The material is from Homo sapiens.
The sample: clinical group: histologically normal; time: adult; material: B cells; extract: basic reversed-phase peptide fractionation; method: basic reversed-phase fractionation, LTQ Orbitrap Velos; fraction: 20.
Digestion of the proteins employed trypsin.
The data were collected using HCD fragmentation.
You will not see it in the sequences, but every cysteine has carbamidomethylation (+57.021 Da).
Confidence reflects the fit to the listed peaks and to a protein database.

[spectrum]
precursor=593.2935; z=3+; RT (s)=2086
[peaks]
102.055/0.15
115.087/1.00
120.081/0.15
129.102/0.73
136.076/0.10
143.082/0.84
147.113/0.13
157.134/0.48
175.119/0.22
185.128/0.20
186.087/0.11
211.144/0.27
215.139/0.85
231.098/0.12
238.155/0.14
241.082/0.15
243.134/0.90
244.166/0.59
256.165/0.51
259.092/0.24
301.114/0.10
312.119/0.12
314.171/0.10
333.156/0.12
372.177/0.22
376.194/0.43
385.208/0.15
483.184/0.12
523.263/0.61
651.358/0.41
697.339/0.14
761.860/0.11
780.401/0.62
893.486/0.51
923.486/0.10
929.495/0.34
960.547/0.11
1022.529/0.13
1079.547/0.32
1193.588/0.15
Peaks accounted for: y_1 +R (175.119), y_3 +SN (376.194), y_4 +F (523.263), y_5 +K (651.358), y_6 +E (780.401), y_7 +I (893.486), y_8 +E (1022.529), y_9 +G (1079.547), y_10 +N (1193.588), y_12++ +EA (697.339), y_13++ +E (761.860), b_2 +AA (143.082), b_3 +L (256.165), b_4 +E (385.208), b_3-H2O (238.155), a_2 (115.087), internal-AL-CO (157.134), internal-AL (185.128), internal-AN (186.087), internal-LE-CO (215.139), internal-EE-CO (231.098), internal-EE-H2O (241.082), internal-LE (243.134), internal-EE (259.092), internal-NGE (301.114), internal-ALE (314.171), internal-LEE (372.177), E immonium (102.055), F immonium (120.081)
Peptide matches:
* AALEEANGEIEKFSNR (99%)
Formula: C75H120N22O28; Share of listed intensity explained: 79%; Bond coverage: 12 of 15; Order taken from the database: E5-A6, S14-N15